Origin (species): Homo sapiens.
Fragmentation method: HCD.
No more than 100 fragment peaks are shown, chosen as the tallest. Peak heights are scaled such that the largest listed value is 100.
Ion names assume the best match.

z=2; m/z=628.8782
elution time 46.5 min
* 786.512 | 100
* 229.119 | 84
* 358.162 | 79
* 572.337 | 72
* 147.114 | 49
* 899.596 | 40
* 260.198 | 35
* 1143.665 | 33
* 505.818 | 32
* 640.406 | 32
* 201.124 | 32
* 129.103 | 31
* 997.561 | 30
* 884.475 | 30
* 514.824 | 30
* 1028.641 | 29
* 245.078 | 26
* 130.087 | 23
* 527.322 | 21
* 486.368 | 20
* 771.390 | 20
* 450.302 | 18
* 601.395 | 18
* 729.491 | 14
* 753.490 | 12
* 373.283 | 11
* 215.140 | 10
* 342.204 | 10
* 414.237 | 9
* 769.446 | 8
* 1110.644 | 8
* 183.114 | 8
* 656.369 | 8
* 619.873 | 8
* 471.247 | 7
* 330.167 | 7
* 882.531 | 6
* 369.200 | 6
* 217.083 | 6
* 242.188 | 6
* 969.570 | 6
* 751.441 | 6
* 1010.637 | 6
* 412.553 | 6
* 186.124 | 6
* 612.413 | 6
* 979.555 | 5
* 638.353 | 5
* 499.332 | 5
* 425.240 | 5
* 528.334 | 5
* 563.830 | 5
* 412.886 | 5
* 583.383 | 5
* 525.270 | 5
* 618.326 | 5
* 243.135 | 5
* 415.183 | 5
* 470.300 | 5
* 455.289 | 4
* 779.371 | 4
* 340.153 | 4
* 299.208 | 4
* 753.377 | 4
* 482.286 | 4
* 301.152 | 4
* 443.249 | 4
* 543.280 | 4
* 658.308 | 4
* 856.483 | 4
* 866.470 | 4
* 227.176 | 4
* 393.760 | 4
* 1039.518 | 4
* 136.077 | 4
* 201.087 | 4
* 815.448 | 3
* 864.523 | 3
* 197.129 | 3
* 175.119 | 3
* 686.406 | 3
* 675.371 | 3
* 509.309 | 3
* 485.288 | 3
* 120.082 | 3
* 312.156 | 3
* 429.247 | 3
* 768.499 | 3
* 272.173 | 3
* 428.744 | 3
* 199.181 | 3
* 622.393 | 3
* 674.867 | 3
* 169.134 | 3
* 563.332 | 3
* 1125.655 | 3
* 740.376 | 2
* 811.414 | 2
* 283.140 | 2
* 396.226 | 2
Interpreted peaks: y7+ at 786.512; b2+ at 229.119; b3+ at 358.162; y10++ at 572.337; y1+ at 147.114; y8+ at 899.596; y2+ at 260.198; y10+ at 1143.665; y9-H2O++ at 505.818; a2+ at 201.124; y1-H2O+ at 129.103; b9+ at 997.561; b8+ at 884.475; y9++ at 514.824; y9+ at 1028.641; DE internal at 245.078; y1-NH3+ at 130.087; y4+ at 486.368; b7+ at 771.390; y8++ at 450.302; y5+ at 601.395; y6+ at 729.491; y3+ at 373.283; EL-CO internal at 215.140; DLL internal at 342.204; LGKD internal at 414.237; b10+ at 1110.644; b6+ at 656.369; precursor-H2O++ at 619.873; b4+ at 471.247; a3+ at 330.167; DE-CO internal at 217.083; y2-H2O+ at 242.188; a9+ at 969.570; y9-H2O+ at 1010.637; GK internal at 186.124; b9-H2O+ at 979.555; b6-H2O+ at 638.353; y10-NH3++ at 563.830; y5-H2O+ at 583.383; EL internal at 243.135; DELG internal at 415.183; KDLL internal at 470.300; DLLL internal at 455.289; b3-H2O+ at 340.153; LGK internal at 299.208; b7-H2O+ at 753.377; GKD internal at 301.152; a4+ at 443.249; a8+ at 856.483; b8-H2O+ at 866.470; LL internal at 227.176; y7++ at 393.760; y7-H2O+ at 768.499; LL-CO internal at 199.181; y10-H2O++ at 563.332; y10-H2O+ at 1125.655
Candidates:
1) IDELGKDLLLK, probability 0.99
Modified residues: none
Precursor mass error: +2.5 ppm
Intensity explained: 82%
Source protein: Cyclin-dependent kinase 6 (CDK6, Q00534)
Measured neutral mass: 1255.742 Da
Residues the ladder does not order: none